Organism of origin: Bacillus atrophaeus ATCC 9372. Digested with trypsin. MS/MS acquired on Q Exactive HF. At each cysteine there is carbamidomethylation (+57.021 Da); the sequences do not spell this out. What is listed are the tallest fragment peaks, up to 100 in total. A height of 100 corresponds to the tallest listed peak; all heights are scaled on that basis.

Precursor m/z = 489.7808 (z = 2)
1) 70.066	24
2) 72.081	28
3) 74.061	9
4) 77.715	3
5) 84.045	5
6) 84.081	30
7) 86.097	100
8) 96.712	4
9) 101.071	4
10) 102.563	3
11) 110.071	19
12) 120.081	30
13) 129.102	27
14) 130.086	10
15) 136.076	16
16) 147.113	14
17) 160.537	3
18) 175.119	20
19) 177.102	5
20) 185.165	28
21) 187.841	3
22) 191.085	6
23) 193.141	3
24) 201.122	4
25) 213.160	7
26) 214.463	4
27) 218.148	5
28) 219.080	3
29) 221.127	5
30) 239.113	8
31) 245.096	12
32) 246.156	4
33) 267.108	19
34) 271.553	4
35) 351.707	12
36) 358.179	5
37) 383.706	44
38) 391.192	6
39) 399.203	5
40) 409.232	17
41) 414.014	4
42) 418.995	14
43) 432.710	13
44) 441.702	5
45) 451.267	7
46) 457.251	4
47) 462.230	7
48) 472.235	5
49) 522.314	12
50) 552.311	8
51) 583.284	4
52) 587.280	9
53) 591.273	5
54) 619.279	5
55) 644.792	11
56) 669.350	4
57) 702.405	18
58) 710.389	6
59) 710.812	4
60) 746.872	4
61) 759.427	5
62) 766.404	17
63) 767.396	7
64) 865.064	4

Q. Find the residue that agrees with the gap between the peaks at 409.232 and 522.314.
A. The spacing comes out at 113.082. That corresponds to leucine or isoleucine (L/I), residue mass 113.084.

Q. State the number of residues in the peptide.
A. It contains 8 residues.

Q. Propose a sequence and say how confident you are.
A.
1. VIPM[+15.9949]IPHR | very strong

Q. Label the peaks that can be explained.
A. 86.10 -> L/I immonium; 383.71 -> y6++; 185.17 -> a2; 72.08 -> V immonium; 70.07 -> P immonium; 175.12 -> y1; 110.07 -> H immonium; 702.41 -> y6-CH4SO; 766.40 -> y6; 409.23 -> y3; 245.10 -> internal PM[+15.9949]; 522.31 -> y4; 351.71 -> y6-CH4SO++; 213.16 -> b2; 358.18 -> internal IPM[+15.9949]; 457.25 -> b4; 669.35 -> y5

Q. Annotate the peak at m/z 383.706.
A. The peak at m/z 383.706 is y6++: the last 6 residues (PMIPHR), charge 2+.

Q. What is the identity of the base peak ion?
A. The peak at m/z 86.097 is L/I immonium: the immonium ion of leucine or isoleucine.

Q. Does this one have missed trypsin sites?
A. Zero missed sites.

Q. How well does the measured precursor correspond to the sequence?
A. Referenced to the computed m/z of 489.7813, the error is -1.0 ppm.